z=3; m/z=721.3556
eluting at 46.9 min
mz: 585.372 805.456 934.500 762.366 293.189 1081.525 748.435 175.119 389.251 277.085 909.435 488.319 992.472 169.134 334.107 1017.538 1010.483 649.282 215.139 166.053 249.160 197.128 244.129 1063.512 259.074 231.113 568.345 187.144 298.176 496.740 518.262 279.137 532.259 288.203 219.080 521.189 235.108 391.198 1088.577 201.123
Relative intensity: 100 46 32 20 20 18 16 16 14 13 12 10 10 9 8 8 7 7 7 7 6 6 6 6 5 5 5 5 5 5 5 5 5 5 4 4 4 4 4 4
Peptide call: KDFEELFTAM[+15.9949]EGYPVTIR - high, 99%
Theoretical neutral mass: 2161.0402 Da; Precursor mass error: +2.2 ppm; Share of listed intensity explained: 93%; Backbone bonds with an ion: 15 of 17; From protein: Pyruvate, phosphate dikinase (Cthe_1308, A3DF11); Residues whose order the peaks leave open: K1-D2
Fragment ions: 169.134 -> int. PV-CO | 175.119 -> y1+ | 187.144 -> int. TI-CO | 197.128 -> int. PV | 201.123 -> int. VT | 215.139 -> int. TI | 219.080 -> int. AM[+15.9949] | 244.129 -> b2+ | 259.074 -> int. M[+15.9949]E-H2O | 277.085 -> int. M[+15.9949]E | 288.203 -> y2+ | 293.189 -> y5++ | 298.176 -> int. PVT | 334.107 -> int. M[+15.9949]EG | 389.251 -> y3+ | 391.198 -> b3+ | 488.319 -> y4+ | 496.740 -> b8-H2O++ | 521.189 -> int. DFEE | 532.259 -> b9-H2O++ | 568.345 -> y5-NH3+ | 585.372 -> y5+ | 649.282 -> b5+ | 748.435 -> y6+ | 762.366 -> b6+ | 805.456 -> y7+ | 909.435 -> b7+ | 934.500 -> y8+ | 992.472 -> b8-H2O+ | 1010.483 -> b8+ | 1017.538 -> y9-CH4SO+ | 1063.512 -> b9-H2O+ | 1081.525 -> b9+ | 1088.577 -> y10-CH4SO+

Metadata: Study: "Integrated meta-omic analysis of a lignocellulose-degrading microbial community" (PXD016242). Peptides were produced with trypsin as the protease. Data were collected with HCD fragmentation on Q Exactive.